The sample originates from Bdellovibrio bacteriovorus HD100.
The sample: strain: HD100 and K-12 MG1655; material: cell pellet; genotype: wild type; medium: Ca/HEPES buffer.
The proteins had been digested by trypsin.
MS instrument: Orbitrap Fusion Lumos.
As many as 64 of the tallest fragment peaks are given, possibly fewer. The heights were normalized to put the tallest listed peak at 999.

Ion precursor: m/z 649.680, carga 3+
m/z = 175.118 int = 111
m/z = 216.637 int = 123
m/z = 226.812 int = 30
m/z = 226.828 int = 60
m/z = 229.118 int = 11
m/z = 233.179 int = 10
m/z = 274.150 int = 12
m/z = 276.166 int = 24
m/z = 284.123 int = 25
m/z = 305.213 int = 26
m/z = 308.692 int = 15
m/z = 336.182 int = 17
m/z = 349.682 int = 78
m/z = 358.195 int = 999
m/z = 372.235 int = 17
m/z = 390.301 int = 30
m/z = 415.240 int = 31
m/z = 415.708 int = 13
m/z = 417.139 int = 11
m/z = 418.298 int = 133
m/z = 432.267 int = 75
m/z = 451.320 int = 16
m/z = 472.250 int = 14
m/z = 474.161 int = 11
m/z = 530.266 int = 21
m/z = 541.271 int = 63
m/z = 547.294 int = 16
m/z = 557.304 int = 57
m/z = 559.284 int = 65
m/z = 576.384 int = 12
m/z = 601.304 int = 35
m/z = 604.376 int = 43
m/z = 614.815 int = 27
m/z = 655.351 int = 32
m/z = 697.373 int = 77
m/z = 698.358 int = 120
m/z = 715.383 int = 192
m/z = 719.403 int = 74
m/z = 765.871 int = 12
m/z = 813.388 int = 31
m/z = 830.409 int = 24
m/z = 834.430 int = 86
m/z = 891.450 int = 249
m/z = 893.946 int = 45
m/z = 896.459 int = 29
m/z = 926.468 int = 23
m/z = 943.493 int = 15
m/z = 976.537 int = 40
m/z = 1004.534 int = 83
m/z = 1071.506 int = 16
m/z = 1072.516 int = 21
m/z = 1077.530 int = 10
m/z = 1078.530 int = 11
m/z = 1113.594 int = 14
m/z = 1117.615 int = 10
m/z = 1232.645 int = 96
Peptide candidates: {"[TMTpro]-LWDDGIIDPADTRR": "toss-up", "[TMTpro]-IWDDGIIDPADTRR": "long shot"}
The I/L forms fit the peaks equally well.
Peak identities (best match):
175.118: y1
216.637: y3++
229.118: internal-ID
274.150: y4++
284.123: internal-DPA
305.213: cleaved tag
349.682: y6-NH3++
358.195: y6++
390.301: a1
415.240: y3-NH3
415.708: y7++
417.139: internal-WDD
418.298: b1
432.267: y3
472.250: y8++
474.161: internal-WDDG
530.266: y4-NH3
541.271: internal-PADTR
547.294: y4
557.304: y10++
576.384: a2
601.304: y5-NH3
604.376: b2
614.815: y11++
697.373: y6-H2O
698.358: y6-NH3
715.383: y6
719.403: b3
813.388: y7-NH3
830.409: y7
834.430: b4
891.450: b5
926.468: y8-NH3
943.493: y8
976.537: a6
1004.534: b6
1113.594: y10
1117.615: b7
1232.645: b8